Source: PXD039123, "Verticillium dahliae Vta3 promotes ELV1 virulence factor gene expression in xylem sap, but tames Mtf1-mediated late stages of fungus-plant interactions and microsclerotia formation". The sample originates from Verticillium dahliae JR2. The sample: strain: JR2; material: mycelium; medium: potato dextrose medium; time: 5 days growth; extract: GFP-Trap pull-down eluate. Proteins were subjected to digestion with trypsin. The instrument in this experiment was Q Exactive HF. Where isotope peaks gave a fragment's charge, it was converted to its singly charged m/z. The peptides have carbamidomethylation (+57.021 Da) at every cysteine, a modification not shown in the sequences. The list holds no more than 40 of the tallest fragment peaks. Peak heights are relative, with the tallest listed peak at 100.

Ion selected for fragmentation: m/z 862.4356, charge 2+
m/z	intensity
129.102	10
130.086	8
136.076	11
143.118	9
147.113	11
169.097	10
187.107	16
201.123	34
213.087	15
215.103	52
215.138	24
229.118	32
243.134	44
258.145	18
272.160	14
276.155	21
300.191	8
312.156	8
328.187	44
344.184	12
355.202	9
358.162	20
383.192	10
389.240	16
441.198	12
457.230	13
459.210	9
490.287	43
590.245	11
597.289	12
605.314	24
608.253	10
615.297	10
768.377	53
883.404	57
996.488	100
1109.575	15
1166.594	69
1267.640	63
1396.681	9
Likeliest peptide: VDLETGIIDYDTLEK
Confidence in the match: 99%
Molecular formula: C76H122N16O29; Monoisotopic mass: 1722.8564 Da; Precursor error: +0.2 ppm; Backbone bonds with an ion: 13 of 14; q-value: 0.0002; Protein's organism: Verticillium dahliae; Neutral mass: 1722.857 Da
Marked peaks:
| m/z | ion |
|---|---|
| 129.102 | y1-H2O |
| 130.086 | y1-NH3 |
| 136.076 | imm(Y) |
| 147.113 | y1 |
| 187.107 | a2 |
| 201.123 | DL-CO internal |
| 215.103 | b2 |
| 215.138 | TL internal |
| 229.118 | DL internal |
| 243.134 | LE internal |
| 258.145 | y2-H2O |
| 272.160 | TGI internal |
| 276.155 | y2 |
| 300.191 | a3 |
| 328.187 | b3 |
| 344.184 | LET internal |
| 358.162 | DLE internal |
| 389.240 | y3 |
| 457.230 | b4 |
| 459.210 | DLET internal |
| 490.287 | y4 |
| 597.289 | b6-H2O |
| 605.314 | y5 |
| 615.297 | b6 |
| 768.377 | y6 |
| 883.404 | y7 |
| 996.488 | y8 |
| 1109.575 | y9 |
| 1166.594 | y10 |
| 1267.640 | y11 |
| 1396.681 | y12 |